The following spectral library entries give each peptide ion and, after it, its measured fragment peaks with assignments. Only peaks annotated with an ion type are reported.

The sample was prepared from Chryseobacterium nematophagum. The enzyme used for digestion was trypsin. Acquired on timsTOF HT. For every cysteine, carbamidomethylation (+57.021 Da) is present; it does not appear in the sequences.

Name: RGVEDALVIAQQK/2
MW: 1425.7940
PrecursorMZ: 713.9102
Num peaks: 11
474.265 2 y4
557.265 2 b5
587.352 1 y5
705.398 1 precursor-NH3 2+
741.389 3 b7
840.459 8 b8
870.543 1 y8
953.541 5 b9
1024.579 3 b10
1152.642 2 b11
1426.804 100 precursor
Confidence in the match: 99%

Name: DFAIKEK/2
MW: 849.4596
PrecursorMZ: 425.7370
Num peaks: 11
235.107 14 a2
258.144 6 y2-H2O
263.100 4 b2
276.156 5 y2
313.226 3 AIK internal
387.222 3 y3-NH3
404.248 34 y3
442.267 14 AIKE internal
517.336 37 y4
588.374 100 y5
735.441 19 y6
Confidence in the match: 98%